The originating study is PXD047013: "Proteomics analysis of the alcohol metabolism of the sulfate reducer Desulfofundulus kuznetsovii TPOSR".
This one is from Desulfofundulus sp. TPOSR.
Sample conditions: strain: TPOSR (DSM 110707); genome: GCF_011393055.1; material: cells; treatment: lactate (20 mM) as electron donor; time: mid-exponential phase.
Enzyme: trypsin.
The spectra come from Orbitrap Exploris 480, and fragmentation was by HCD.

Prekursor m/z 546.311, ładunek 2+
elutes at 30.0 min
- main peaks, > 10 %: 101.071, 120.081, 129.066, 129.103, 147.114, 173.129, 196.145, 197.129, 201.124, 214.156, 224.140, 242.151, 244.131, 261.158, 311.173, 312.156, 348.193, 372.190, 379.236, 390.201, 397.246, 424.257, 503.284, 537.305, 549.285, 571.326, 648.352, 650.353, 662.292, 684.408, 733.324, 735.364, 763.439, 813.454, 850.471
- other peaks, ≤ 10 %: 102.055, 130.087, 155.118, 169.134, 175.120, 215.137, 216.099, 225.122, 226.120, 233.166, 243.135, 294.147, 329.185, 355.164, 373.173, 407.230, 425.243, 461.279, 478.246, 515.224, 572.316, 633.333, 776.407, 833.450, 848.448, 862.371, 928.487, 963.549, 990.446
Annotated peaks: 650.353 -> y5; 850.471 -> y7; 214.156 -> a2; 537.305 -> precursor-H2O 2+; 261.158 -> y2; 129.103 -> y1-H2O; 503.284 -> y4; 390.201 -> y3; 173.129 -> int IS-CO; 571.326 -> b5-H2O; 372.190 -> y3-H2O; 763.439 -> y6; 348.193 -> int SIF; 120.081 -> imm F; 147.114 -> y1; 224.140 -> b2-H2O; 813.454 -> b7-H2O; 311.173 -> b3-H2O; 242.151 -> b2; 312.156 -> b3-NH3; 684.408 -> b6-H2O; 101.071 -> a1; 201.124 -> int IS; 244.131 -> y2-NH3; 424.257 -> b4-H2O; 572.316 -> b5-NH3; 425.243 -> b4-NH3; 225.122 -> b2-NH3; 102.055 -> imm E; 373.173 -> y3-NH3; 243.135 -> int LE; 461.279 -> int ISIF; 130.087 -> y1-NH3; 329.185 -> b3; 928.487 -> b8-NH3; 833.450 -> y7-NH3; 633.333 -> y5-NH3; 963.549 -> y8
Ranking:
1) QISIFLENK (prob. 99%)
Modifications: none
Molecular formula: C50H82N12O15
Calculated mass: 1090.6023 Da
Bond coverage: 8 of 8
Measured neutral mass: 1090.607 Da